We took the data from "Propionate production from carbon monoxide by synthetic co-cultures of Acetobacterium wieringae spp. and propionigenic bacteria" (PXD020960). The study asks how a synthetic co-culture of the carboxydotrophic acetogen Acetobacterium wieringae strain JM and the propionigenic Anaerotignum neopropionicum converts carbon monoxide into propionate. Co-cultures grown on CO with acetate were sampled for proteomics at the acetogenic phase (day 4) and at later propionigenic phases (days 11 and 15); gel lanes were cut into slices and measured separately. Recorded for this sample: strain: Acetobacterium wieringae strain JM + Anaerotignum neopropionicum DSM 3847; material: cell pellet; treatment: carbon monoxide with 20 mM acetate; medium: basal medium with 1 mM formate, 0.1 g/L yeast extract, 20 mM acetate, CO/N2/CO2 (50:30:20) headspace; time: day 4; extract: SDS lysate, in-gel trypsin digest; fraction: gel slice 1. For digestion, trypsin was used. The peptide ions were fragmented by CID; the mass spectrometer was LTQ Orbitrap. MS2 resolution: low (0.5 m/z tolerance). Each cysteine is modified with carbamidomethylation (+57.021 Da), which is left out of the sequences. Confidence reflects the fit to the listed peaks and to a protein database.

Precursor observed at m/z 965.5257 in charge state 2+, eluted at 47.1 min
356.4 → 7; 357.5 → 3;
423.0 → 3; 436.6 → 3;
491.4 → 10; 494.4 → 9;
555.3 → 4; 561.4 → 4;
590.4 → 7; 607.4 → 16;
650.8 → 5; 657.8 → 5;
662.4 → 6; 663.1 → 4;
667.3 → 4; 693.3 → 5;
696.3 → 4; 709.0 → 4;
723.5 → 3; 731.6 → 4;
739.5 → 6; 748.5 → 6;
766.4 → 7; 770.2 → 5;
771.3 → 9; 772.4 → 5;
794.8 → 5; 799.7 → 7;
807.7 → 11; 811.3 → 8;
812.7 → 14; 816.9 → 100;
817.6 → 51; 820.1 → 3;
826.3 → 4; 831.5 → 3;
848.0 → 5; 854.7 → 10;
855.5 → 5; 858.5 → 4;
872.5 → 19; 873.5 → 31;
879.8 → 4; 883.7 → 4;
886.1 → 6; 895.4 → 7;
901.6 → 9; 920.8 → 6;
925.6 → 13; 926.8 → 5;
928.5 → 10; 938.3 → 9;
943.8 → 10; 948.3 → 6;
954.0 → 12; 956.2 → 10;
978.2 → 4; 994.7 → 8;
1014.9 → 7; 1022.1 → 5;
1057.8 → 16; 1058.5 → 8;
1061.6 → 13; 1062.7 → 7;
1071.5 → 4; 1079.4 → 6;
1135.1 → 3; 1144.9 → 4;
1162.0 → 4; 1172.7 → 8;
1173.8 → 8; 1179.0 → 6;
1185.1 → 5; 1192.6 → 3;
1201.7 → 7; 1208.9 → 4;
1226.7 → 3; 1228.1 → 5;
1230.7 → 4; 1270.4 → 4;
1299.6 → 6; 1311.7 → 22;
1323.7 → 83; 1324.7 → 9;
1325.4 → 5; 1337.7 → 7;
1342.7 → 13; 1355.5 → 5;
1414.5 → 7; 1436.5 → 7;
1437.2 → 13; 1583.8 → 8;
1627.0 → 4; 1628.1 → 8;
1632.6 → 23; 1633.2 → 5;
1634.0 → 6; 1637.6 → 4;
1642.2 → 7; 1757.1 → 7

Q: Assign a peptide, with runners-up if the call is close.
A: ALIPVLPSEDEFPYAIR (prob. 0.99)

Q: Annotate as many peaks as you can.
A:
766.4	y(6)
895.4	y(7)
1226.7	y(10)
1323.7	y(11)
1632.6	y(14)
816.9	y(14)(2+)
873.5	y(15)(2+)
494.4	b(5)
607.4	b(6)
1311.7	b(12)
748.5	y(6)-H2O
1324.7	y(11)+i

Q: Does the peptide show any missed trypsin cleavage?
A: There are none.